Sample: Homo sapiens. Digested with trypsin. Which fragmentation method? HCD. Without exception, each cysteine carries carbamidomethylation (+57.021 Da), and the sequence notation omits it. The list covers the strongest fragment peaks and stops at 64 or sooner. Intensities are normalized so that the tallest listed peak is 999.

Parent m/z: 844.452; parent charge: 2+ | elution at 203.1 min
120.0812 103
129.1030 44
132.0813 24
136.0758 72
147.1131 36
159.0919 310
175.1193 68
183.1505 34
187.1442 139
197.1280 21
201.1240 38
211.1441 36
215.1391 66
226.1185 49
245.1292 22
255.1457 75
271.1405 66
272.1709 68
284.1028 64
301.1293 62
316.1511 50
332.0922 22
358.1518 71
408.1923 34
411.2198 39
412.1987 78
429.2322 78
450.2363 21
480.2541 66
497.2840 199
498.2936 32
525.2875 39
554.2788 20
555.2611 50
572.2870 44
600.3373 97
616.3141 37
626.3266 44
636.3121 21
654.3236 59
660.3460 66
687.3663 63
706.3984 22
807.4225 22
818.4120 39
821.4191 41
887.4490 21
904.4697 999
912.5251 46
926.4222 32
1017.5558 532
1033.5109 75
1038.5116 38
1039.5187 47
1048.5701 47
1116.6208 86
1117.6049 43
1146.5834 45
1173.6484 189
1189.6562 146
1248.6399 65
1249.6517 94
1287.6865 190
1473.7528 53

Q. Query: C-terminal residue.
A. R (arginine).

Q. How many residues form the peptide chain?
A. The peptide has 14 residues.

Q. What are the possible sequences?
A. TLWNGVLPFYPQPR - 99%

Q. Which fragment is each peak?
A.
  120.0812 imm(F)
  136.0758 imm(Y)
  159.0919 imm(W)
  175.1193 y1
  183.1505 internal-LP-CO
  187.1442 a2
  197.1280 b2-H2O
  211.1441 internal-LP
  215.1391 b2
  226.1185 internal-PQ
  245.1292 internal-PF
  255.1457 y2-NH3
  271.1405 internal-NGV
  272.1709 y2
  301.1293 internal-WN
  358.1518 internal-WNG
  408.1923 internal-PFY
  480.2541 y4-NH3
  497.2840 y4
  554.2788 b5-H2O
  555.2611 b5-NH3
  572.2870 b5
  654.3236 b6-NH3
  660.3460 y5
  807.4225 y6
  887.4490 y7-NH3
  904.4697 y7
  1017.5558 y8
  1116.6208 y9
  1173.6484 y10
  1287.6865 y11
  1473.7528 y12

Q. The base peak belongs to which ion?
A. Ion y7 is the peak at m/z 904.4697: the last 7 residues (PFYPQPR), charge 1+.

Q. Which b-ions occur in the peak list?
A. b2 and b5.